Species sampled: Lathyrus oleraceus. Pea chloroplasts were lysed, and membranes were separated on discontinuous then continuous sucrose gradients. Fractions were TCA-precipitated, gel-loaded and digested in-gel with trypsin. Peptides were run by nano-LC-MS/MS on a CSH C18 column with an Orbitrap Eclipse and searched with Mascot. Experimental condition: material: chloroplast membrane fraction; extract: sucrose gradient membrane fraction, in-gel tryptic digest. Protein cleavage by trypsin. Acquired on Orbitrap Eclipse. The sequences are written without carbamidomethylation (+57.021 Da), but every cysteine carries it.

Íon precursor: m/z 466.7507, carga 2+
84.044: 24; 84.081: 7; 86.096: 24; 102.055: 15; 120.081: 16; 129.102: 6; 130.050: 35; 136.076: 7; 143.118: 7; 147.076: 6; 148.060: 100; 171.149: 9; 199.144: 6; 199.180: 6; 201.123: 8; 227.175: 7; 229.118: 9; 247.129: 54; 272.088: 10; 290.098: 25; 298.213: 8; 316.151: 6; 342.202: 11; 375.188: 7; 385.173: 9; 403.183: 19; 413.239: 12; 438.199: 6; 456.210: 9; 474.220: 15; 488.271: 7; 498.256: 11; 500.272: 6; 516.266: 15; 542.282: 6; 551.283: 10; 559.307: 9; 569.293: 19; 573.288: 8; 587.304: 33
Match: SSDLLAVVE
Chance of being right: 99%
Modifications: none | Chemical formula: C40H69N9O16 | Calculated monoisotopic mass: 931.4862 Da | Error: +0.7 ppm | Explained intensity: 82% | Bond coverage: 6 of 8 | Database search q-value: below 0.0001 | From protein: Uncharacterized protein (KIW84_046253, A0A9D4XQH6) | Position in protein: 126-134 | Taxon: Pisum sativum | Order not fixed by the main ion series: S1-D3
Identified fragments: immonium E-H2O at 84.044, immonium L/I at 86.096, immonium E at 102.055, y1-H2O at 130.050, a2 at 147.076, y1 at 148.060, internal-VV-CO at 171.149, internal-VV at 199.144, internal-LL-CO at 199.180, internal-LL at 227.175, y2-H2O at 229.118, y2 at 247.129, b3-H2O at 272.088, b3 at 290.098, internal-LLA at 298.213, internal-SDL at 316.151, internal-DLL at 342.202, a4 at 375.188, b4-H2O at 385.173, b4 at 403.183, internal-DLLA at 413.239, a5 at 488.271, b5-H2O at 498.256, b5 at 516.266, a6 at 559.307, b6-H2O at 569.293, b6 at 587.304